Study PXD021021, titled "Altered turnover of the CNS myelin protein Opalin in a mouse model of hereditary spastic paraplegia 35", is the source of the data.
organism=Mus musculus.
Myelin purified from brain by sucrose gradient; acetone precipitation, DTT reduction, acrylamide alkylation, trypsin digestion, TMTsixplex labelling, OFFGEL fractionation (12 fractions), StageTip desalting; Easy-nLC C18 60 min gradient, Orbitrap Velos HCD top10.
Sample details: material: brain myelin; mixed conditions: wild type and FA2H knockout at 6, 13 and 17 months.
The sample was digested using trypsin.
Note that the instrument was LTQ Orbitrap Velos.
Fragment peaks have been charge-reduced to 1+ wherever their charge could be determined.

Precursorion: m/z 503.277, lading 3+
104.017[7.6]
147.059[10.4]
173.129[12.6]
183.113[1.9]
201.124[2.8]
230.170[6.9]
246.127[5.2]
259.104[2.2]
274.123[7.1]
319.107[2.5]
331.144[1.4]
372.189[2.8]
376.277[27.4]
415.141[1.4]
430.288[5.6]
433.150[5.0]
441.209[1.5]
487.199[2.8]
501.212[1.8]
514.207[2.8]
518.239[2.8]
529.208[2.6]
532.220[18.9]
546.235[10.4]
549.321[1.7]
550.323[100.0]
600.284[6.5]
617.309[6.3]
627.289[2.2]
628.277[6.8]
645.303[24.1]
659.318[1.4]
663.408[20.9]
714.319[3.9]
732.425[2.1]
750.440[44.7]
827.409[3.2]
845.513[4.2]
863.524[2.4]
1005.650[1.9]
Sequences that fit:
  VC(+71.04)GSNLLSIC(+71.04)K(+229.16) (near certain, 99%)
Modifications: propionamide on C2, propionamide on C10 and a TMT 6/10/11-plex tag on K11
Protein: Myelin proteolipid protein (Plp1, P60202)
Location: 219-229
Species: Mus musculus
Order not shown by the fragments: V1-C2, S4-N5
Ion assignments:
104.017[7.6] unassigned
147.059[10.4] unassigned
173.129[12.6] LS-CO internal
183.113[1.9] LS-H2O internal
201.124[2.8] LS internal
230.170[6.9] cleaved tag
246.127[5.2] a2
259.104[2.2] GSN internal
274.123[7.1] b2
319.107[2.5] C(+71.04)GS internal
331.144[1.4] b3
372.189[2.8] GSNL internal
376.277[27.4] y1
415.141[1.4] unassigned
430.288[5.6] unassigned
433.150[5.0] C(+71.04)GSN internal
441.209[1.5] unassigned
487.199[2.8] unassigned
501.212[1.8] unassigned
514.207[2.8] b5-H2O
518.239[2.8] unassigned
529.208[2.6] unassigned
532.220[18.9] b5
546.235[10.4] unassigned
549.321[1.7] unassigned
550.323[100.0] y2
600.284[6.5] unassigned
617.309[6.3] a6
627.289[2.2] b6-H2O
628.277[6.8] b6-NH3
645.303[24.1] b6
659.318[1.4] unassigned
663.408[20.9] y3
714.319[3.9] unassigned
732.425[2.1] y4-H2O
750.440[44.7] y4
827.409[3.2] b8-H2O
845.513[4.2] y5-H2O
863.524[2.4] y5
1005.650[1.9] unassigned